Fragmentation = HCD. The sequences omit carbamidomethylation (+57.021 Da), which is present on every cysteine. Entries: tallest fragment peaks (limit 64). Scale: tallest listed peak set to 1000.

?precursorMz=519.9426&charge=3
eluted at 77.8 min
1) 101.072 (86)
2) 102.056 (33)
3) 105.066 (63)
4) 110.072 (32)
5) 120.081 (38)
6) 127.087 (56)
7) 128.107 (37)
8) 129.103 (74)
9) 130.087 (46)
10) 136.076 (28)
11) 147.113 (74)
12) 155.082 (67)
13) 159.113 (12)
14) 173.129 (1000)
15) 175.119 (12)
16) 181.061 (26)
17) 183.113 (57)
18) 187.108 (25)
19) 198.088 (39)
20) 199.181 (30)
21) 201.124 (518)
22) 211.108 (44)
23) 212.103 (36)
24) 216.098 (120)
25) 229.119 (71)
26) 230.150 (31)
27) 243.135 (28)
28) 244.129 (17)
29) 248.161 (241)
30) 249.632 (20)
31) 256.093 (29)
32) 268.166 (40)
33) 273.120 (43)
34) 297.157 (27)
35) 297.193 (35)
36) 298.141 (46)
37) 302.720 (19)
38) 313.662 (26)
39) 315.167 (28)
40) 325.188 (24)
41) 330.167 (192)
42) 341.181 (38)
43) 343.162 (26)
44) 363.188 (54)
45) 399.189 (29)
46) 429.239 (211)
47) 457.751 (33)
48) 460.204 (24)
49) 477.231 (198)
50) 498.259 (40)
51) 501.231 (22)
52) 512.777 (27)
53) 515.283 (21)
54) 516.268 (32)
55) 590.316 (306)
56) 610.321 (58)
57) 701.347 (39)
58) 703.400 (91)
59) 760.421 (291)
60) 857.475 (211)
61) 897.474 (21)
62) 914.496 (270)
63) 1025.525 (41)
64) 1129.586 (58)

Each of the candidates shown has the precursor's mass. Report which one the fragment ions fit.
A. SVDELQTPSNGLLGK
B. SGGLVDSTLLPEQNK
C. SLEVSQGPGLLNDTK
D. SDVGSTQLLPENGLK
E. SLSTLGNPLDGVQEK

The answer is C.

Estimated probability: 99%
Explained peaks: [(147.11, "y1"), (248.16, "y2"), (363.19, "y3"), (477.23, "y4"), (590.32, "y5"), (703.40, "y6"), (760.42, "y7"), (857.48, "y8"), (914.50, "y9"), (457.75, "y9++"), (1129.59, "y11"), (201.12, "b2"), (330.17, "b3"), (429.24, "b4"), (516.27, "b5"), (701.35, "b7"), (129.10, "y1-H2O"), (130.09, "y1-NH3"), (230.15, "y2-H2O"), (460.20, "y4-NH3"), (897.47, "y9-NH3"), (1025.53, "y10-NH3"), (512.78, "y10-H2O++"), (183.11, "b2-H2O"), (498.26, "b5-H2O"), (173.13, "a2"), (127.09, "int GP-CO"), (155.08, "int GP"), (159.11, "int VS-CO"), (187.11, "int VS"), (198.09, "int SQ-H2O"), (211.11, "int EV-H2O"), (212.10, "int GPG"), (216.10, "int SQ"), (229.12, "int EV"), (243.14, "int LE"), (268.17, "int PGL"), (273.12, "int SQG"), (297.16, "int VSQ-H2O"), (315.17, "int VSQ"), (325.19, "int GPGL"), (343.16, "int LND"), (610.32, "int PGLLND"), (101.07, "immonium Q"), (102.06, "immonium E")]